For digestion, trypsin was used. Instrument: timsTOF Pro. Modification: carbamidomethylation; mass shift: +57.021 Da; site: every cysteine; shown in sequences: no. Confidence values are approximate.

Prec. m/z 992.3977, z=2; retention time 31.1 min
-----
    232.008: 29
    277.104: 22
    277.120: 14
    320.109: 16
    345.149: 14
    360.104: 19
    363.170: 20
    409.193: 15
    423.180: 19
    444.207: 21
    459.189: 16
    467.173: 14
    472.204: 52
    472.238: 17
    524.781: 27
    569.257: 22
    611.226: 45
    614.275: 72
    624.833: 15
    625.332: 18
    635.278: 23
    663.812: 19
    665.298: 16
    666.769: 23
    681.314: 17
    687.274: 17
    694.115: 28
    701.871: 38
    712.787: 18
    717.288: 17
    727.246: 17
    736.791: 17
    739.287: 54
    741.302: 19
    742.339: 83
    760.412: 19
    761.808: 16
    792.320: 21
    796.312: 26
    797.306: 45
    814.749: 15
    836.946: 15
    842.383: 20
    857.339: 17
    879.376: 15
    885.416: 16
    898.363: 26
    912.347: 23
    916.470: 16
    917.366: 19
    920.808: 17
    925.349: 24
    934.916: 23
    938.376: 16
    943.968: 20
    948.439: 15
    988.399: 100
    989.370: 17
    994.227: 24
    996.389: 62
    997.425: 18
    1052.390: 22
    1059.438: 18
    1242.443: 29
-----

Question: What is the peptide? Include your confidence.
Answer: AAEAEAAQDMAEGGAGSFEGD (0.99)

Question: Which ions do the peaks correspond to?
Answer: 320.11: y3; 444.21: a5; 467.17: y4; 472.20: b5; 611.23: y6; 614.28: b7; 739.29: y8; 742.34: b8; 796.31: y9; 925.35: y10; 988.40: b10; 996.39: y11; 1059.44: b11; 1242.44: y13

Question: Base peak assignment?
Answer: m/z 988.399 represents b10, namely the first 10 residues (AAEAEAAQDM), charge 1+.

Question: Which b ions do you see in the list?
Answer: b5, b7, b8, b10 and b11.